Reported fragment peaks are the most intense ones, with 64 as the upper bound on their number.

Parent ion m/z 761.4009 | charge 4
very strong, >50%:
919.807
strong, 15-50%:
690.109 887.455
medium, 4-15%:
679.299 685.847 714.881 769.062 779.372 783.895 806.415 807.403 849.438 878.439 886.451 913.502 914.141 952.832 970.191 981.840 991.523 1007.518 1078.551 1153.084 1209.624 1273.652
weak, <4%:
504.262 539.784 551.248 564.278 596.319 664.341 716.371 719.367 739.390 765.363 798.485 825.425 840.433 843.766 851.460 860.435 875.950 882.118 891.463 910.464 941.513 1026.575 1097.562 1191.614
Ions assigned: 564.278 is y5+, 679.299 is y6+ +D, 807.403 is y7+ +K, 1007.518 is y9+ +SL, 504.262 is y9++, 1078.551 is y10+ +A, 539.784 is y10++, 1191.614 is y11+ +L, 596.319 is y11++, 716.371 is y19+++, 1153.084 is y21++ +SA, 769.062 is y21+++, 1209.624 is y22++ +I, 1273.652 is y23++ +Q, 849.438 is y23+++, 887.455 is y24+++ +N, 919.807 is y25+++ +P, 690.109 is y25++++, 952.832 is y26+++ +V, 981.840 is y27+++ +S
Call: VSVPNQISAGERELLEELASLKDTSSNR
Confidence: 0.99
Next best: none close
Modifications: none | Precursor mass error: +3.8 ppm | Explained intensity: 69% | Backbone bonds with an ion: 14 of 27 | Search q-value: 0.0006 | Precursor neutral mass: 3041.574 Da | Stretches of unproven order: S8-A9, G10-E17, S20-L21, T24-R28

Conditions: The sample was obtained from Arabidopsis thaliana. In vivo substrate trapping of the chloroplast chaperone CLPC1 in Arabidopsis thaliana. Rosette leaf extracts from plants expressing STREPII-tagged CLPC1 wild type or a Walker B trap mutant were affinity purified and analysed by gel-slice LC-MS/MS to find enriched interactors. Recorded for this sample: material: rosette leaf, StrepTactin affinity eluate. Protein digestion was performed with trypsin. Spectrometer: Q Exactive.